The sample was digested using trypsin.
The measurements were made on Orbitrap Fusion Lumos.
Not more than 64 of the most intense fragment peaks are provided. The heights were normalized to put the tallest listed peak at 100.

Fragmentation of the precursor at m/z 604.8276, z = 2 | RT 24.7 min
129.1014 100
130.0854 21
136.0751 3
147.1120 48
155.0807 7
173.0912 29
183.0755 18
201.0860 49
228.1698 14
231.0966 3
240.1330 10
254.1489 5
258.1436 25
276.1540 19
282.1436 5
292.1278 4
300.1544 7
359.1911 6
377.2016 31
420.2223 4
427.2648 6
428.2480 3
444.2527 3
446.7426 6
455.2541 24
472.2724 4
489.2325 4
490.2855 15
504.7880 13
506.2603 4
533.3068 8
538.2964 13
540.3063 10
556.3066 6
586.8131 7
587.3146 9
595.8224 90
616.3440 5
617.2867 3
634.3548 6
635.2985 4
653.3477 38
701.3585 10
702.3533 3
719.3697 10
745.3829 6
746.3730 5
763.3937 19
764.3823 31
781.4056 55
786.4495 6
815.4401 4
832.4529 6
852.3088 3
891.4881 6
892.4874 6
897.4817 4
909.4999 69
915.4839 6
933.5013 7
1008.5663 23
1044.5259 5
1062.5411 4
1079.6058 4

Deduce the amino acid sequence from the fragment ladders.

The neutral mass of the precursor (m/z 604.8276, 2+) is 1207.641 Da.

The y series goes from the C-terminus, and its starting value is water plus a proton (19.018):
y1 147.1120: +128.0942 = K
y2 276.1540: +129.0420 = E
y3 377.2016: +101.0476 = T
y4 490.2855: +113.0839 = L/I
y5 653.3477: +163.0622 = Y
y6 781.4056: +128.0579 = Q
y7 909.4999: +128.0943 = K
y8 1008.5663: +99.0664 = V
y9 1079.6058: +71.0395 = A
MH+ exceeds the last y ion by 129.04, corresponding to E

b fragments, read from the N-terminus, starting with one proton (1.007):
b2 201.0860: +200.0787 = tentatively A + E, order unknown
b3 300.1544: +99.0684 = V
b4 428.2480: +128.0936 = K
b5 556.3066: +128.0586 = Q
b6 719.3697: +163.0631 = Y
b7 832.4529: +113.0832 = L/I
b8 933.5013: +101.0484 = T
b9 1062.5411: +129.0398 = E
Whole peptide (MH+, less water) minus the last b ion: 128.10 = K

This spectrum was matched to EAVKQYLTEK, which has a computed mass of 1207.645 Da. The ladders do not distinguish L from I.

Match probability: 0.99
Ions assigned: y1-H2O+ at 129.1014, y1-NH3+ at 130.0854, immonium Y at 136.0751, y1+ at 147.1120, a2+ at 173.0912, b2-H2O+ at 183.0755, b2+ at 201.0860, internal-VK at 228.1698, internal-TE at 231.0966, y2-H2O+ at 258.1436, y2+ at 276.1540, b3-H2O+ at 282.1436, internal-QY at 292.1278, b3+ at 300.1544, y3-H2O+ at 359.1911, y3+ at 377.2016, internal-KQY at 420.2223, internal-AVKQ at 427.2648, b4+ at 428.2480, y7-NH3++ at 446.7426, y7++ at 455.2541, y4-H2O+ at 472.2724, y4+ at 490.2855, y8++ at 504.7880, internal-QYLT at 506.2603, internal-KQYL at 533.3068, b5-H2O+ at 538.2964, y9++ at 540.3063, b5+ at 556.3066, parent-H2O++ at 595.8224, y5+ at 653.3477, b6-H2O+ at 701.3585, b6+ at 719.3697, y6-H2O+ at 763.3937, y6-NH3+ at 764.3823, y6+ at 781.4056, b7+ at 832.4529, y7-H2O+ at 891.4881, y7-H2O+ M+1 at 892.4874, y7+ at 909.4999, b8-H2O+ at 915.4839, b8+ at 933.5013, y8+ at 1008.5663, b9-H2O+ at 1044.5259, b9+ at 1062.5411, y9+ at 1079.6058